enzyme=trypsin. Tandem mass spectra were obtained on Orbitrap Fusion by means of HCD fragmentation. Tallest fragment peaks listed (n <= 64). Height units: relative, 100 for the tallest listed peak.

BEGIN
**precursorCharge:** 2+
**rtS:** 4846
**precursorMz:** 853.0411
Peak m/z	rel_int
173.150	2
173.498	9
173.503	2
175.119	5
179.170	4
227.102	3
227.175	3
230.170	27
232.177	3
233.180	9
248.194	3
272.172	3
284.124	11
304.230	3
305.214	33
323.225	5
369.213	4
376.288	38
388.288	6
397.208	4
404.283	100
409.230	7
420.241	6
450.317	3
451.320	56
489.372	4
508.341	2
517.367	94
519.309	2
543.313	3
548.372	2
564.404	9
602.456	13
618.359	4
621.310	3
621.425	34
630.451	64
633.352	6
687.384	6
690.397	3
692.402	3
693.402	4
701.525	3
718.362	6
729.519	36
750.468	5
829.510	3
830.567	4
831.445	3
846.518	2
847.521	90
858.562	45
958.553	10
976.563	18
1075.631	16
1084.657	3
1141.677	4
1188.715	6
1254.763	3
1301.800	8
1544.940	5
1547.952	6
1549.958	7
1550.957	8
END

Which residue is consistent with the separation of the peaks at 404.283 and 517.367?
gap=113.084; residue=leucine or isoleucine (L/I); residue mass=113.084

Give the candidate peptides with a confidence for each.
{"[+304.2071]-VLIVEPEGIK[+304.2071]": 0.99}

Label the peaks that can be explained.
int EP: 227.10
int LI: 227.18
int PEG: 284.12
whole tag: 305.21
a1: 376.29
int PEGI: 397.21
b1: 404.28
y1: 451.32
a2: 489.37
b2: 517.37
y2: 564.40
a3: 602.46
y3: 621.43
b3: 630.45
a4: 701.53
b4: 729.52
y4: 750.47
y5-18: 829.51
a5: 830.57
y5: 847.52
b5: 858.56
y6-18: 958.55
y6: 976.56
y7: 1075.63
b7: 1084.66
b8: 1141.68
y8: 1188.72
b9: 1254.76
y9: 1301.80